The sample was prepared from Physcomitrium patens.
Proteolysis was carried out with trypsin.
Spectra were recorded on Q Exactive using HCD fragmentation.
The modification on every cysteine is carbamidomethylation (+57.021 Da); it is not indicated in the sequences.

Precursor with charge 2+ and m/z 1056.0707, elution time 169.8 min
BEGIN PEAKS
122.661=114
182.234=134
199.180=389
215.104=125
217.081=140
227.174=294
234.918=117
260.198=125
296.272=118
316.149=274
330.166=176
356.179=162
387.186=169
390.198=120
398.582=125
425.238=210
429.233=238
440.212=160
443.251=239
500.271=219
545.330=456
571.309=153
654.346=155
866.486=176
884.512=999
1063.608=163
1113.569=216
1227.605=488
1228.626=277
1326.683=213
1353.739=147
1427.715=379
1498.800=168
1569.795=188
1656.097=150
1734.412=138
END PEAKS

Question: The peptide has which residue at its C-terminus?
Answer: The residue is lysine (K).

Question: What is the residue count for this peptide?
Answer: 20 amino acid residues.

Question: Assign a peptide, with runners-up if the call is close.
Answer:
#1 LITDVAATVNNDPEIGDLLK [confident]

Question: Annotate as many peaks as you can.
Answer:
- 199.180: a2
- 215.104: int DV
- 217.081: int TD
- 227.174: b2
- 260.198: y2
- 316.149: int TDV
- 330.166: int ITD
- 387.186: int TDVA
- 425.238: b4-H2O
- 429.233: int ITDV
- 443.251: b4
- 545.330: y5
- 866.486: b9-H2O
- 884.512: b9
- 1113.569: y10
- 1227.605: b12
- 1326.683: y12
- 1427.715: y13
- 1498.800: y14
- 1569.795: y15

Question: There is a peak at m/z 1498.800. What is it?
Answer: The peak at m/z 1498.800 comes from y14, that is, the last 14 residues (ATVNNDPEIGDLLK), charge 1+.